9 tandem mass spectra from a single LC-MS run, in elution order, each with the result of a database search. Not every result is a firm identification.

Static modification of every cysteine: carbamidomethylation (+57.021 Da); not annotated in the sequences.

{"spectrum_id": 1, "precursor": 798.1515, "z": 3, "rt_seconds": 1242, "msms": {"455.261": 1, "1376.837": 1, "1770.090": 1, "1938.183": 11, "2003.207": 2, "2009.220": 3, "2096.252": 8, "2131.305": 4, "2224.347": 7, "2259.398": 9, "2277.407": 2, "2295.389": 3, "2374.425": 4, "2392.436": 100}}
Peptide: PAKSAPAPKKGSKKAVTKVQKKD 90%
Precursor error: +0.0 ppm; Protein match: Histone H2B type 2-F (H2BC18, Q5QNW6); Organism: Homo sapiens
Annotation:
y16+	1770.090
y18+	1938.183
y19+	2009.220
y20+	2096.252
y21+	2224.347
y22+	2295.389
b5+	455.261
b14+	1376.837
b20+	2003.207
b21+	2131.305
b22+	2259.398
precursor+	2392.436

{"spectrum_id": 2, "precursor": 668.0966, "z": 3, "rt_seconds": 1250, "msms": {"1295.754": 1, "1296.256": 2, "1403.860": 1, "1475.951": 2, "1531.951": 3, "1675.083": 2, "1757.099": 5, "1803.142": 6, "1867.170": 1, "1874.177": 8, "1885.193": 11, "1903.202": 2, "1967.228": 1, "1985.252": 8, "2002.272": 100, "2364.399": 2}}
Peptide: KAGAAKPRKPAGAAKKPKKV 90%
Precursor error: -0.4 ppm; Protein match: Histone H1.3 (H1-3, P16402); Organism: Homo sapiens
Annotation:
y14+	1475.951
y16+	1675.083
y18+	1803.142
y19+	1874.177
b15+	1403.860
b16+	1531.951
b18+	1757.099
b19+	1885.193
b19-H2O+	1867.170
precursor+	2002.272

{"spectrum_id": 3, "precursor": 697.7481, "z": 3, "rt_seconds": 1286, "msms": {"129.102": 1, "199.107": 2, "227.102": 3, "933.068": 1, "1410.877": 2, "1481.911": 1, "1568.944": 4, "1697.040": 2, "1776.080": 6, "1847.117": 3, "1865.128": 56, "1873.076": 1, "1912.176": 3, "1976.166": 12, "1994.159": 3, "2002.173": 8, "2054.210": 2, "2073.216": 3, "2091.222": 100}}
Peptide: PEPAKSAPAPKKGSKKAVTKA 90%
Precursor error: +0.6 ppm
Annotation:
y14+	1410.877
y15+	1481.911
y16+	1568.944
y17+	1697.040
y19+	1865.128
y19++	933.068
y20+	1994.159
b2+	227.102
b20+	2002.173
y19-H2O+	1847.117
y20-H2O+	1976.166
a2+	199.107
precursor+	2091.222

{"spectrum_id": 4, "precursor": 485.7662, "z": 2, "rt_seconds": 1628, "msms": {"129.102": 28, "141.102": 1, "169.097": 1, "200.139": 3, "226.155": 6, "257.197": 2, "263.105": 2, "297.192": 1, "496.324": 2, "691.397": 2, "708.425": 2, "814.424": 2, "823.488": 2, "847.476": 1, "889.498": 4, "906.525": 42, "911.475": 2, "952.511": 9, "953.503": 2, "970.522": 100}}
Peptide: not identified

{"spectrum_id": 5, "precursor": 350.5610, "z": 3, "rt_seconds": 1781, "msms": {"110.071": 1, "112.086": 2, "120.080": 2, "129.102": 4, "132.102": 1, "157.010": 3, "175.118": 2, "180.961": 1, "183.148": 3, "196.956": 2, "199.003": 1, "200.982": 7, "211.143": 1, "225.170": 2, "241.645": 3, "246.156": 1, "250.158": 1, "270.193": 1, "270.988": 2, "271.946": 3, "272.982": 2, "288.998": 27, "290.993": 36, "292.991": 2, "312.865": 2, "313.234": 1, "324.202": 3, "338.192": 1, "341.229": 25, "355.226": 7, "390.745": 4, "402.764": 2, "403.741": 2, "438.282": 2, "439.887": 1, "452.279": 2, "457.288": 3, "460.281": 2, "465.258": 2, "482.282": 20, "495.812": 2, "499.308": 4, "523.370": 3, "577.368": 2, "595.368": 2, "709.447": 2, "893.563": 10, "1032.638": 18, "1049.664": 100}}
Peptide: RLAPIPRAR 99%
Precursor error: -0.6 ppm; Protein match: Adenylate cyclase type 7 (ADCY7, P51828); Organism: Homo sapiens
Annotation:
y1+	175.118
y2+	246.156
y4+	499.308
y4++	250.158
y6+	709.447
y6++	355.226
y7++	390.745
y8+	893.563
b2+	270.193
b3+	341.229
b4+	438.282
b7++	402.764
y4-NH3+	482.282
y4-NH3++	241.645
y5-NH3+	595.368
b3-NH3+	324.202
a3+	313.234
precursor+	1049.664
immonium R-NH3	112.086

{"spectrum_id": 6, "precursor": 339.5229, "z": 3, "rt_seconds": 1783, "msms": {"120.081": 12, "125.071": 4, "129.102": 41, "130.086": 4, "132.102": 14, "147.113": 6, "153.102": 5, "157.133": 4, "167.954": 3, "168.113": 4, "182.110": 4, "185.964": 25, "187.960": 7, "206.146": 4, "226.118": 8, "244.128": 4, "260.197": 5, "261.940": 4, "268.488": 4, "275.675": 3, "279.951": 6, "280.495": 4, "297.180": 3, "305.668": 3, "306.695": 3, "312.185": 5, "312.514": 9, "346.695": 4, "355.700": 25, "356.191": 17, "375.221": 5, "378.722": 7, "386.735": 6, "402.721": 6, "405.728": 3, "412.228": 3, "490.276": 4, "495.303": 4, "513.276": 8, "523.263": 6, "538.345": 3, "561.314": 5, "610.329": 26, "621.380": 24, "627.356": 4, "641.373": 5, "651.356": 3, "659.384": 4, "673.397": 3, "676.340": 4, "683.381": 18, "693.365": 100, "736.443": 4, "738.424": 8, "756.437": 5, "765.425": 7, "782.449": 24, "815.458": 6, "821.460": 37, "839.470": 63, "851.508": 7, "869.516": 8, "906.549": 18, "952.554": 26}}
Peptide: M(+15.99)PVRAADKL 90%
Precursor error: -1.6 ppm; Protein match: SNW domain-containing protein 1 (SNW1, Q13573); Organism: Homo sapiens
Annotation:
y1+	132.102
y2+	260.197
y3+	375.221
y6+	673.397
y7++	386.735
y8+	869.516
y8-H2O+	851.508
b7-CH4SO+	693.365
b8-CH4SO+	821.460

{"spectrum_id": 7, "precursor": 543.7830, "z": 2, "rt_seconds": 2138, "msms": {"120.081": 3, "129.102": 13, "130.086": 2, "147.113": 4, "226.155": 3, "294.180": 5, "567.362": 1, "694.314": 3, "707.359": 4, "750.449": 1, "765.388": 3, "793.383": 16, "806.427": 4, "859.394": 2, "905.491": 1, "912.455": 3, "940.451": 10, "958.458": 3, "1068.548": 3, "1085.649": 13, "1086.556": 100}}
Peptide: SSYREAVFK 90%
Precursor error: +0.8 ppm; Protein match: Ubiquitin-like protein 7 (UBL7, Q96S82); Organism: Homo sapiens
Annotation:
y1+	147.113
y2+	294.180
b6+	694.314
b7+	793.383
b8+	940.451
y1-H2O+	129.102
y1-NH3+	130.086
a7+	765.388
a8+	912.455
precursor+	1086.556
immonium F	120.081

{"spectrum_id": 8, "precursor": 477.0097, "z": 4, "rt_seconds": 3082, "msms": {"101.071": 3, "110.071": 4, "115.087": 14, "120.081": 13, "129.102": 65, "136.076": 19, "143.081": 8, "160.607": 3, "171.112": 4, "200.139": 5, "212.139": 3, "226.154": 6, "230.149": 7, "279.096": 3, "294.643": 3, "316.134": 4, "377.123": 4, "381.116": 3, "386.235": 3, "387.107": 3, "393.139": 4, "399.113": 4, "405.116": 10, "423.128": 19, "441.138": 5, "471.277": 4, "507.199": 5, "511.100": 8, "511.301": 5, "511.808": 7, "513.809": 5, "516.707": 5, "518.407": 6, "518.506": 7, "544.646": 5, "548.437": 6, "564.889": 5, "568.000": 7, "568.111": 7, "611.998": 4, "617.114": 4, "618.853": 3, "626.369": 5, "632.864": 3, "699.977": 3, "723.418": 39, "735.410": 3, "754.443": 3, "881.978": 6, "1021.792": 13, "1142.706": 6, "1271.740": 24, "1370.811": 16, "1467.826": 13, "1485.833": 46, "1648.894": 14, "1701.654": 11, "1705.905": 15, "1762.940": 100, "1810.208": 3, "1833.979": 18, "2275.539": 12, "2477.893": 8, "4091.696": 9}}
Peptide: AAGGYDVEKNNSRIKLGL 90%
Precursor error: -1.0 ppm; Protein match: Histone H1.5 (H1-5, P16401); Organism: Homo sapiens
Annotation:
y10+	1142.706
y11+	1271.740
y12+	1370.811
y13+	1485.833
y14+	1648.894
y16+	1762.940
y16++	881.978
y17+	1833.979
y17+++	611.998
b2+	143.081
y2-H2O+	171.112
y13-H2O+	1467.826
a2+	115.087
internal YD	279.096
internal GGYD	393.139
immonium Y	136.076

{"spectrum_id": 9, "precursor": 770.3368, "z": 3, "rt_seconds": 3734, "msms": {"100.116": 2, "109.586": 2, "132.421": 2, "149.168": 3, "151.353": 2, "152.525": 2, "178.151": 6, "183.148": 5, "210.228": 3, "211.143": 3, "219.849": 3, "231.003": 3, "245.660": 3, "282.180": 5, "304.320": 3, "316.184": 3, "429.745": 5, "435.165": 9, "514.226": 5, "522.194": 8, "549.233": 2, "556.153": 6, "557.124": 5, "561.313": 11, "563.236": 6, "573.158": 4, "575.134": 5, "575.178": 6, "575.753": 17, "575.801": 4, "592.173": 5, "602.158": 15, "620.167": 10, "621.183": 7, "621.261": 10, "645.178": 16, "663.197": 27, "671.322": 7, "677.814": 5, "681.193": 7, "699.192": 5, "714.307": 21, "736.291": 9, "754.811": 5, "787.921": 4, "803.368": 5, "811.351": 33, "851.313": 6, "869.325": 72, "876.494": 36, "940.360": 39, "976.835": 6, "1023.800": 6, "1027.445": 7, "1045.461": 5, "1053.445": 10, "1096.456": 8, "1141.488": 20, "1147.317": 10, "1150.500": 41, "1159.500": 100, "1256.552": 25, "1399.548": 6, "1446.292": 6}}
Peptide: PERDSEPFSNPLAPDGHDVDD 90%
Precursor error: +0.2 ppm; Protein match: Protein Red (IK, Q13123); Organism: Homo sapiens
Annotation:
y8+	869.325
y8++	435.165
y9+	940.360
y10+	1053.445
y11+	1150.500
y11++	575.753
b6+	714.307
b7+	811.351
b9+	1045.461
b10+	1159.500
b11+	1256.552
y8-H2O+	851.313
b9-H2O+	1027.445
b9-H2O++	514.226
b10-H2O+	1141.488
internal PL-CO	183.148
internal PL	211.143
internal PLA	282.180
internal PDGHD	522.194
internal PDGHDV	621.261

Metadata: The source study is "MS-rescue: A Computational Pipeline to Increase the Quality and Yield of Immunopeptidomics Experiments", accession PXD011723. The sample is from Homo sapiens. The sample: strain: Jurkat; material: cells; health: T-cell acute lymphoblastic leukemia; treatment: lysis with sodium deoxycholate; dose: 0.25% (w/v); extract: HLA class I immunoprecipitation (W6/32); fraction: pooled even fractions. The peptides under study were measured in the absence of a protease digestion step. Analysis was carried out on Orbitrap Fusion Lumos.